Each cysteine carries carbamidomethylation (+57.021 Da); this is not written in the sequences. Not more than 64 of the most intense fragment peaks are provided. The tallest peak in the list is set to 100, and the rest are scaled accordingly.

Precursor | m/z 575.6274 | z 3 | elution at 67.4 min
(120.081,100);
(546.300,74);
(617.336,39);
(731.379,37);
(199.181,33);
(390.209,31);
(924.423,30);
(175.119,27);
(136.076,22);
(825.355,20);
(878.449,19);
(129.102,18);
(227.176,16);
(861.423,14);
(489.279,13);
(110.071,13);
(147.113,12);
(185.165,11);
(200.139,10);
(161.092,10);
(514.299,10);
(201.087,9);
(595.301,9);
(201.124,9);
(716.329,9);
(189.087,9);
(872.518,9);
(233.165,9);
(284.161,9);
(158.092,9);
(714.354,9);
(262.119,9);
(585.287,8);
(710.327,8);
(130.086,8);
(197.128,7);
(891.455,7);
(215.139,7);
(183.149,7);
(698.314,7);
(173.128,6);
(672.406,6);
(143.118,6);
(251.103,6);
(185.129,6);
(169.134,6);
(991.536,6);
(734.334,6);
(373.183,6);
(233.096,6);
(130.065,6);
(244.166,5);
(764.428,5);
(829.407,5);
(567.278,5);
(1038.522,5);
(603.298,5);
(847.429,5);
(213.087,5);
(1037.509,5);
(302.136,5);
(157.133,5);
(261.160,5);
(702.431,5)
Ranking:
- TSLAETMLFNAGVTNR | 99%
Modifications: none
Elemental formula: C73H121N21O25S
Monoisotopic mass: 1723.8563 Da
Precursor error: +2.3 ppm
Source protein: Elongation factor G (GQ588_08695, A0A857DHC2)
Location: 23-38
Measured neutral mass: 1723.860 Da
Matched peaks:
ion	m/z
y1 +R	175.119
y3 +TN	390.209
y4 +V	489.279
y5 +G	546.300
y6 +A	617.336
y7 +N	731.379
y8 +F	878.449
y9 +L	991.536
b2 +TS	189.087
b6	603.298
b7 +M	734.334
b8 +L	847.429
y1-NH3	158.092
y3-NH3	373.183
y7-NH3	714.354
y8-NH3	861.423
b3-H2O	284.161
b6-H2O	585.287
b7-H2O	716.329
b8-H2O	829.407
a2	161.092
internal-LA-CO	157.133
internal-SL-CO	173.128
internal-LA	185.129
internal-AE	201.087
internal-SL	201.124
internal-TM	233.096
internal-LF-CO	233.165
internal-LF	261.160
internal-FN	262.119
internal-AET	302.136
immonium F	120.081

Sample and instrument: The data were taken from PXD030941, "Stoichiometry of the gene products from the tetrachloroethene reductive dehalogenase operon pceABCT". Taxonomy: Dehalobacter restrictus. The proteins had been digested by trypsin. Data were collected with HCD fragmentation on Orbitrap Exploris 480.